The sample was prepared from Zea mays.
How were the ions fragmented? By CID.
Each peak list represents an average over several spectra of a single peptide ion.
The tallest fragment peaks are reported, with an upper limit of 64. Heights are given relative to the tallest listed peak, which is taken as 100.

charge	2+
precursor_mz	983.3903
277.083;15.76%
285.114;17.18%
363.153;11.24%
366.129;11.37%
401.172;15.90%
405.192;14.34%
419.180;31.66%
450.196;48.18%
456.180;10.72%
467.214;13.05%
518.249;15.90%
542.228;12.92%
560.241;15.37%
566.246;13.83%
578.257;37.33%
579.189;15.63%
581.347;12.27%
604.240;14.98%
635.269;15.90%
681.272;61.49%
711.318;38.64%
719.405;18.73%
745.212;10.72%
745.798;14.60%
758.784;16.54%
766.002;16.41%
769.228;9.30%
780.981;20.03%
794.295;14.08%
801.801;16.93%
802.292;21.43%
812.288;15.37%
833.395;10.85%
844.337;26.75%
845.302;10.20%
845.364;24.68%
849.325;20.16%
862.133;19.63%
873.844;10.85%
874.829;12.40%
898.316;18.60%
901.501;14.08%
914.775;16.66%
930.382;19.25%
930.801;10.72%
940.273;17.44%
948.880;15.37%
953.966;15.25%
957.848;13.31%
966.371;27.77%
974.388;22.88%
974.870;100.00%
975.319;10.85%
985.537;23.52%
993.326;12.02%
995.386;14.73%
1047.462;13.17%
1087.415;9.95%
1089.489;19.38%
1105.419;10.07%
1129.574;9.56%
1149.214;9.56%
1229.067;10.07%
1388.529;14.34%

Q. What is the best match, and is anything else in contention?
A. AGSFSQGDENEYDFEDR - confident

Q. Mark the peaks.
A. 363.153 (b4) | 401.172 (y3-H2O) | 419.180 (y3) | 450.196 (b5) | 560.241 (b6-H2O) | 566.246 (y4) | 578.257 (b6) | 635.269 (b7) | 681.272 (y5) | 758.784 (y12 2+) | 802.292 (y13 2+) | 844.337 (y6) | 974.388 (parent-H2O 2+) | 974.870 (parent-NH3 2+) | 1087.415 (y8) | 1388.529 (y11)